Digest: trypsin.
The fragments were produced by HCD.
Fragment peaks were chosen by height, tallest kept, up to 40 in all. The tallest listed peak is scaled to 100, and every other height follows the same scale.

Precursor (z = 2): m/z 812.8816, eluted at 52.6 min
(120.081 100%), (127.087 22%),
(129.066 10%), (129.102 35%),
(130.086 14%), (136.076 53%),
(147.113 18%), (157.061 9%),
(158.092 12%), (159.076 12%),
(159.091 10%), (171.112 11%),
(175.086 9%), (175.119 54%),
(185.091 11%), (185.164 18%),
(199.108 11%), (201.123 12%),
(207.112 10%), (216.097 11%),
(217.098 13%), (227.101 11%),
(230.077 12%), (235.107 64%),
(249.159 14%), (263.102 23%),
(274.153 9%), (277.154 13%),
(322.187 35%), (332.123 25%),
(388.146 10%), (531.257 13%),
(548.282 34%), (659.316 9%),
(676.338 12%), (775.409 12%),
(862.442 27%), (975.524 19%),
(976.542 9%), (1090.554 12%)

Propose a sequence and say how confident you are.
  DFSANDLSVQPEFR [almost certain, 99%]

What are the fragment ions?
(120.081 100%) immonium F, (127.087 22%) ?,
(129.066 10%) ?, (129.102 35%) ?,
(130.086 14%) ?, (136.076 53%) ?,
(147.113 18%) ?, (157.061 9%) ?,
(158.092 12%) y_1-NH3+, (159.076 12%) internal SA,
(159.091 10%) ?, (171.112 11%) ?,
(175.086 9%) ?, (175.119 54%) y_1+,
(185.091 11%) ?, (185.164 18%) ?,
(199.108 11%) internal PE-CO, (201.123 12%) internal LS,
(207.112 10%) ?, (216.097 11%) ?,
(217.098 13%) ?, (227.101 11%) internal PE,
(230.077 12%) internal ND, (235.107 64%) a_2+,
(249.159 14%) ?, (263.102 23%) b_2+,
(274.153 9%) ?, (277.154 13%) ?,
(322.187 35%) y_2+, (332.123 25%) b_3-H2O+,
(388.146 10%) internal SAND, (531.257 13%) y_4-NH3+,
(548.282 34%) y_4+, (659.316 9%) y_5-NH3+,
(676.338 12%) y_5+, (775.409 12%) y_6+,
(862.442 27%) y_7+, (975.524 19%) y_8+,
(976.542 9%) ?, (1090.554 12%) y_9+

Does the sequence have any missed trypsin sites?
No missed sites.

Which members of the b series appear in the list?
b2.